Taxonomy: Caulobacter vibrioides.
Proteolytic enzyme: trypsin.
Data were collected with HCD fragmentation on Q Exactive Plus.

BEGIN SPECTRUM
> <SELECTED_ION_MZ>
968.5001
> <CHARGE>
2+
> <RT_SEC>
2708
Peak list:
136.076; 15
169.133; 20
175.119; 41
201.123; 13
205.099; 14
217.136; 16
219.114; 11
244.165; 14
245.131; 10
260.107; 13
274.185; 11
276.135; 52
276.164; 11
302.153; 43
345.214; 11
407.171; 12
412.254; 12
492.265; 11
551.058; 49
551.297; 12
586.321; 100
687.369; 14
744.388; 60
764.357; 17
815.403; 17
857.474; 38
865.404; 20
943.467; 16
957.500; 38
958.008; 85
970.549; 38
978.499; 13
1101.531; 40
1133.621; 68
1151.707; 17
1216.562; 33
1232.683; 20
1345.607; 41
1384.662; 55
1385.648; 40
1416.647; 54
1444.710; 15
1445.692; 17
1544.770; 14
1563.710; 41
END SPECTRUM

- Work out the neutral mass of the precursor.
  Take the m/z, subtract 1.00728, multiply what remains by 2, and you get 1934.986 Da.

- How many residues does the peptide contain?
  19 amino acid residues.

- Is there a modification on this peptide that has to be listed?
  None.

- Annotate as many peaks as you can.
    244.165 y2
  345.214 y3
  586.321 y6
  687.369 y7
  744.388 y8
  857.474 y9
  970.549 y10
  1133.621 y11
  1232.683 y12
  201.123 b2
  136.076 Y immonium

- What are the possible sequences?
  ISDADTTVYILGTPGSTPK, 99%